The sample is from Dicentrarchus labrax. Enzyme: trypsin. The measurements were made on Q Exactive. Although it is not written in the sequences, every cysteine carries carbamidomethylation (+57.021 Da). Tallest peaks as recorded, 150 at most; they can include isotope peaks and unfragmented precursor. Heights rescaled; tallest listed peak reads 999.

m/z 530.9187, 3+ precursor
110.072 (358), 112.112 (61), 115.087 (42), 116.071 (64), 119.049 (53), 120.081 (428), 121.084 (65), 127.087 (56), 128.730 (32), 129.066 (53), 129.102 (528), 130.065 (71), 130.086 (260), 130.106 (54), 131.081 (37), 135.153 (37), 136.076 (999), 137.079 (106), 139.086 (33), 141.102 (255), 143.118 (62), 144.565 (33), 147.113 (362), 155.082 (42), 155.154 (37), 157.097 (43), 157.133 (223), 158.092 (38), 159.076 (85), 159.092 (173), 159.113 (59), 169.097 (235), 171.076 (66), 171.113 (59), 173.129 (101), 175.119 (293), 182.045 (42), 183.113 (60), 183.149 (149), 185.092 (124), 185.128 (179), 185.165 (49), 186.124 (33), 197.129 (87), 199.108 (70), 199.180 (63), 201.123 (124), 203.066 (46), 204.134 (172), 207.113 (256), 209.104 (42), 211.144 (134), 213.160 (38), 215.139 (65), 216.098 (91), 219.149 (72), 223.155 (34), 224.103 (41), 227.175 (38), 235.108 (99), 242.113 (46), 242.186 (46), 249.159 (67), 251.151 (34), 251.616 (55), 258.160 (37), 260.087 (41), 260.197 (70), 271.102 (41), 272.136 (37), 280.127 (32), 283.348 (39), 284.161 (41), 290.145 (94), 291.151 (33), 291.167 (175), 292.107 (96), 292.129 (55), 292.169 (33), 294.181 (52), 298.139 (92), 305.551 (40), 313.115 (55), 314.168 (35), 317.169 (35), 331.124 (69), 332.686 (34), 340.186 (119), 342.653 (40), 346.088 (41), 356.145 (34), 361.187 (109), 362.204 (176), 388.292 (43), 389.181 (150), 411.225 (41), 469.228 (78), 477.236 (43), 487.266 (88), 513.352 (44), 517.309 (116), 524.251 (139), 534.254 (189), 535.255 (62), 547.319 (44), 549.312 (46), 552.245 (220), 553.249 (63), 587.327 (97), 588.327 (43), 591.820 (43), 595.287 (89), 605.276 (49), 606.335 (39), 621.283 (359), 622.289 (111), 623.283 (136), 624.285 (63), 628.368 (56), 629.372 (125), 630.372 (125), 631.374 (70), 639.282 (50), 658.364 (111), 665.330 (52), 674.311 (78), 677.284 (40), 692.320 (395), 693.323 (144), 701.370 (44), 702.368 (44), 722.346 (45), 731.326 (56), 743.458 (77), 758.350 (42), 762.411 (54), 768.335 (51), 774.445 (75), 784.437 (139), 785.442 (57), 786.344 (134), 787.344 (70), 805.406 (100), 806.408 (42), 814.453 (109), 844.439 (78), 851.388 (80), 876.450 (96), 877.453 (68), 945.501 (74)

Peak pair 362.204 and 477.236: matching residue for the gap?
Here the gap is 115.032, a match for aspartate (D) with its residue mass of 115.027.

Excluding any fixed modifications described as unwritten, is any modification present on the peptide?
No.

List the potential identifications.
YAPSGFYIASGDASGK - very high, 99%

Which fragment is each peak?
  120.081 imm(F)
  121.084 imm(F) isotope
  129.102 y1-H2O
  130.086 y1-NH3
  130.106 y1-H2O isotope
  136.076 imm(Y)
  137.079 imm(Y) isotope
  147.113 y1
  186.124 y2-H2O
  204.134 y2
  207.113 a2
  216.098 int. ASG
  224.103 int. PSG-H2O
  235.108 b2
  242.113 int. PSG
  260.087 int. SGD
  291.167 y3
  292.129 int. SGF
  292.169 y3 isotope
  331.124 int. ASGD
  362.204 y4
  389.181 int. PSGF
  477.236 y5
  534.254 y6
  535.255 y6 isotope
  552.245 int. PSGFY
  553.249 int. PSGFY isotope
  595.287 a6
  605.276 b6-H2O
  621.283 y7
  622.289 y7 isotope
  623.283 b6
  624.285 b6 isotope
  665.330 int. PSGFYI
  674.311 y8-H2O
  692.320 y8
  693.323 y8 isotope
  758.350 a7
  768.335 b7-H2O
  786.344 b7
  787.344 b7 isotope
  805.406 y9
  806.408 y9 isotope

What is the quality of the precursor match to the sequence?
The calculated value is m/z 530.9193, and the resulting error is -1.2 ppm.

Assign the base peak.
m/z 136.076 is identified as imm(Y), representing the immonium ion of tyrosine.

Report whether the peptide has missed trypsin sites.
None.

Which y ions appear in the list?
y1, y2, y3, y4, y5, y6, y7, y8 and y9.